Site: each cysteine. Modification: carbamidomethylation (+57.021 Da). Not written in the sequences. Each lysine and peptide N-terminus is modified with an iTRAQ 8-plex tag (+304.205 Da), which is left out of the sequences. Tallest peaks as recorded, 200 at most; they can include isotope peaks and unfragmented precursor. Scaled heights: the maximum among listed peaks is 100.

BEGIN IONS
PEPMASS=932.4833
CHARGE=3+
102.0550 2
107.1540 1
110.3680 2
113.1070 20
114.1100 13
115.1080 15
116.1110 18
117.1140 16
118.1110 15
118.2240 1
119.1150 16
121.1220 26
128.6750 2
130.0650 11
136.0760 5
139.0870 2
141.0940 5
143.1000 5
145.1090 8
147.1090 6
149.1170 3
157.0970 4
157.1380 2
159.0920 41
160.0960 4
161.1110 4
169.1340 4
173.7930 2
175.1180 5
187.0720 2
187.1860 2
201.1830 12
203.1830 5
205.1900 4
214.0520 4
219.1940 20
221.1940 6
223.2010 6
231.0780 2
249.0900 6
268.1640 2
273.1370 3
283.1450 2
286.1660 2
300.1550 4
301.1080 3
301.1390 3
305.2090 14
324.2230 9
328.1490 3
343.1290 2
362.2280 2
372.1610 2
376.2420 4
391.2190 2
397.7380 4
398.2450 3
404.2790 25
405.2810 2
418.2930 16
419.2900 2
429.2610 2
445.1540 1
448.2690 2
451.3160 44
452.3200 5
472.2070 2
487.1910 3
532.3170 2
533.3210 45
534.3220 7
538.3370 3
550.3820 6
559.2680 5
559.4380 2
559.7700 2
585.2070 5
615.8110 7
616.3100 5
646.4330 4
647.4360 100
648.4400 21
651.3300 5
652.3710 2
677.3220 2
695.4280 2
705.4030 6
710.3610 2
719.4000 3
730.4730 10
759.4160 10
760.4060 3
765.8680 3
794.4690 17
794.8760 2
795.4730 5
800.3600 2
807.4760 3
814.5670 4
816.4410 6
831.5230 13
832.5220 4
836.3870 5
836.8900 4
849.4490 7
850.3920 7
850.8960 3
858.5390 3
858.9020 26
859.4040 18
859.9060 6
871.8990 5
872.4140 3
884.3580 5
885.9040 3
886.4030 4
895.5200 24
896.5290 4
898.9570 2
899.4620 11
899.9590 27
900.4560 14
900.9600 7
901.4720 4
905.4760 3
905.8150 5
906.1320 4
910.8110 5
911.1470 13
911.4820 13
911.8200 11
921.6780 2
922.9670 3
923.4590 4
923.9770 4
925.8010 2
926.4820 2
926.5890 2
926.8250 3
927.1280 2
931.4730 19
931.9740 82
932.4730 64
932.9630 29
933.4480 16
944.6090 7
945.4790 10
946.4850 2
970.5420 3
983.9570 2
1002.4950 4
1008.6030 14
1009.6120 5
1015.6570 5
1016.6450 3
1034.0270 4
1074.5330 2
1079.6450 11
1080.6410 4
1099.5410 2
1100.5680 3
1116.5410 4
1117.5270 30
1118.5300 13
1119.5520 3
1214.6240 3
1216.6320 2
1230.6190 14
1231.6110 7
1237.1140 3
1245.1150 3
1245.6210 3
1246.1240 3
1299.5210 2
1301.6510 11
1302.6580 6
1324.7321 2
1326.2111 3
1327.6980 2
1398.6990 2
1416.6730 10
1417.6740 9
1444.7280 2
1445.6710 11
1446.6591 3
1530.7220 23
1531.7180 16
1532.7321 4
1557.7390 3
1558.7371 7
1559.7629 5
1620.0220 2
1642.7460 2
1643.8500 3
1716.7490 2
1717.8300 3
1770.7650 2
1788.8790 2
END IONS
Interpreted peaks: 451.3160 is y1 +K, 550.3820 is y2 +V, 647.4360 is y3 +P, 324.2230 is y3^2, 794.4690 is y4 +M(+15.99), 397.7380 is y4^2, 895.5200 is y5 +T, 448.2690 is y5^2, 1008.6030 is y6 +L, 1079.6450 is y7 +A, 404.2790 is b1 +V, 533.3210 is b2 +E, 759.4160 is b4 +PE, 816.4410 is b5 +G, 945.4790 is b6 +E, 1002.4950 is b7 +G, 1117.5270 is b8 +D, 1230.6190 is b9 +L, 1301.6510 is b10 +A, 1416.6730 is b11 +D, 1530.7220 is b12 +N, 730.4730 is y4-CH4SO, 831.5230 is y5-CH4SO, 944.6090 is y6-CH4SO, 1074.5330 is y17-H2O^2, 911.1470 is prec-CH4SO^3, 926.4820 is prec-H2O^3, 187.0720 is EG internal, 231.0780 is TM(+15.99)-H2O internal, 249.0900 is TM(+15.99) internal, 300.1550 is DLA internal, 487.1910 is ADNW internal, 102.0550 is imm E, 159.0920 is imm W, 305.2090 is intact tag, 113.1070 is reporter, 114.1100 is reporter, 115.1080 is reporter, 116.1110 is reporter, 117.1140 is reporter, 118.1110 is reporter, 119.1150 is reporter, 121.1220 is reporter, 160.0960 is imm W isotope, 405.2810 is b1 isotope, 452.3200 is y1 isotope, 534.3220 is b2 isotope, 648.4400 is y3 isotope, 795.4730 is y4 isotope, 832.5220 is y5-CH4SO isotope, 896.5290 is y5 isotope, 911.4820 is prec-CH4SO^3 isotope, 911.8200 is prec-CH4SO^3 2nd isotope, 946.4850 is b6 isotope, 1009.6120 is y6 isotope, 1080.6410 is y7 isotope, 1118.5300 is b8 isotope, 1302.6580 is b10 isotope, 1417.6740 is b11 isotope, 1531.7180 is b12 isotope, 1532.7321 is b12 2nd isotope
Sequences that fit:
* VEPEGEGDLADNWALTM(+15.99)PVK (confidence 99%)
Mods: oxidation on M17
Molecular formula: C109[13C]14H195N29[15N]2O40S
Explained intensity: 51%
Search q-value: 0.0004
Stretches of unproven order: P3-E4

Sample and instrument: The origin of the sample is Phaeodactylum tricornutum. Sample details: material: cells. Digestion: trypsin. Mass spectrometer used: LTQ Orbitrap Velos.